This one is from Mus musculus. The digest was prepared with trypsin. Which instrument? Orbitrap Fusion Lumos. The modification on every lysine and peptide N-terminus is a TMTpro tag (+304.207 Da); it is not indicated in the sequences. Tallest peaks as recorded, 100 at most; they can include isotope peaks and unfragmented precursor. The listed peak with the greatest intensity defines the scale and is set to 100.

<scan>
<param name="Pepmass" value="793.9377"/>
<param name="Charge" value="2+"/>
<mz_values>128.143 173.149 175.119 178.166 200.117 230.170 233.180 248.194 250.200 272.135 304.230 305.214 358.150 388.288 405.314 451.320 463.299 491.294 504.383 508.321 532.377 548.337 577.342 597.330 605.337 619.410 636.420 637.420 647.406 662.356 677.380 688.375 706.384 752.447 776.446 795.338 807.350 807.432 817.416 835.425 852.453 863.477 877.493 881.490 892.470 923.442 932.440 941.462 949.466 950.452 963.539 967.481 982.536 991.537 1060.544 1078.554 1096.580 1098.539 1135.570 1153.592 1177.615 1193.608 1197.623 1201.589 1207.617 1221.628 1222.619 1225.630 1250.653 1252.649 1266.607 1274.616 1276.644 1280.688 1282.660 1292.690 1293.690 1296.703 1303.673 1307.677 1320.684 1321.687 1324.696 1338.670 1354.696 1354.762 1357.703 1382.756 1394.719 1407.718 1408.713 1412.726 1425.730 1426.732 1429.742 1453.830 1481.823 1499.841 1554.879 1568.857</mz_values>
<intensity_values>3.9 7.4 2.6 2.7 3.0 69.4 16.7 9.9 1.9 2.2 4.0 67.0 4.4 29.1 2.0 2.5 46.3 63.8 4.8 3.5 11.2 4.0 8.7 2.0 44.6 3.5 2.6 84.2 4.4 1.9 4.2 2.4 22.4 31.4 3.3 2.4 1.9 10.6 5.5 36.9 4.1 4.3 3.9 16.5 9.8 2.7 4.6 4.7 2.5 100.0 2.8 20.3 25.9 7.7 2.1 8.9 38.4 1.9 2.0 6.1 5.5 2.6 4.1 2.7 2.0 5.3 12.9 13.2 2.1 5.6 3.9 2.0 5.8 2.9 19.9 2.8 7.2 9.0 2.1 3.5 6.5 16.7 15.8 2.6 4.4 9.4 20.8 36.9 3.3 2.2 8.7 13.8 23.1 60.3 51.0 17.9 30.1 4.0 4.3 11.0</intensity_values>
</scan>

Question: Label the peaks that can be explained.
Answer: 128.14 = reporter, 305.21 = intact tag, 463.30 = a1, 491.29 = b1, 504.38 = int. KV-CO, 532.38 = int. KV, 548.34 = int. DK, 577.34 = a2, 605.34 = b2, 619.41 = y3-H2O, 637.42 = y3, 647.41 = int. DKV, 677.38 = int. EDK, 688.38 = b3-H2O, 706.38 = b3, 752.45 = y4, 776.45 = int. EDKV, 807.43 = a4, 817.42 = b4-H2O, 835.43 = b4, 863.48 = y5-H2O, 881.49 = y5, 932.44 = b5-H2O, 950.45 = b5, 982.54 = y6, 1096.58 = y7, 1354.76 = a6, 1382.76 = b6, 1453.83 = a7, 1481.82 = b7

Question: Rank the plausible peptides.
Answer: WNTEDKVS
Match confidence: 0.99

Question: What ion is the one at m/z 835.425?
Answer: The signal at m/z 835.425 corresponds to b4, namely the first 4 residues (WNTE), charge 1+.

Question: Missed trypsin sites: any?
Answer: 1 left uncut: after K6.

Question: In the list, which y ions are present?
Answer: y3, y4, y5, y6 and y7.

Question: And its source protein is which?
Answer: Phosphoglycerate kinase 1 (Pgk1, P09411), residues 383 to 390.